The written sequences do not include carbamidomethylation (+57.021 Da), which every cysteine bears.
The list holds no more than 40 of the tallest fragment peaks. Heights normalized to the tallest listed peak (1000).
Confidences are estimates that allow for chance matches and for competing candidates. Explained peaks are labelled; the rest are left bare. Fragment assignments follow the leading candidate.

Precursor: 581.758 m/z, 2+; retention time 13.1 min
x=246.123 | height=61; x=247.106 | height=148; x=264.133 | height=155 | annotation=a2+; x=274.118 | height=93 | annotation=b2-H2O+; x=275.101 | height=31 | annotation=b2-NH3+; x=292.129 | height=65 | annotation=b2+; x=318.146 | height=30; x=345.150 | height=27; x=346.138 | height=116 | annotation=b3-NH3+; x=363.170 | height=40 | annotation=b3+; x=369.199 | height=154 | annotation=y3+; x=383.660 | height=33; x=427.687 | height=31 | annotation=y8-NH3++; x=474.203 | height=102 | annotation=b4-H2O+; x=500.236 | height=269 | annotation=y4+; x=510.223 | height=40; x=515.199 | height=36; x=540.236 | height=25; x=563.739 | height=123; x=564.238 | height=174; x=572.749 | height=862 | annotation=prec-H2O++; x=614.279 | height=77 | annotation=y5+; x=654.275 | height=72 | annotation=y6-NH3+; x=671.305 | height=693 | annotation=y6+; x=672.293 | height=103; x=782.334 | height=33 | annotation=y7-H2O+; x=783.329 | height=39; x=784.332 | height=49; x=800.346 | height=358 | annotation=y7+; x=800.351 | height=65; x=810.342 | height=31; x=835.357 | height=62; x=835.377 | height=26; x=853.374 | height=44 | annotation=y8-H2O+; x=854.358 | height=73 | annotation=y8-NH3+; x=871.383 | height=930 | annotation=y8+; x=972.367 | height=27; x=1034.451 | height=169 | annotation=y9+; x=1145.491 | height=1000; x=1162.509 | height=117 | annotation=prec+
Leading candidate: QYAEGNMGHR
ID confidence: fairly confident
Runners-up: none close
PTMs: none | Share of listed intensity explained: 68% | Cleavages seen: 7 of 9 | Residues whose order the peaks leave open: G8-R10

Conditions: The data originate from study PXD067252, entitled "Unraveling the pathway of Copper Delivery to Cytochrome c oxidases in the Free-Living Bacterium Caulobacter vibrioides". This sample is of Caulobacter vibrioides NA1000 origin. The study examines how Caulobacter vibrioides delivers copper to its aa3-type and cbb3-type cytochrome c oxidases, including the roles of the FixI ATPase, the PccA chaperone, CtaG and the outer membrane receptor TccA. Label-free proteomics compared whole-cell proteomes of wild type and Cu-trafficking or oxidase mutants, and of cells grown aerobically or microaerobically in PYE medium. The sample: strain: NA1000; material: whole cells. Enzyme: trypsin. The measurements were made on timsTOF Pro.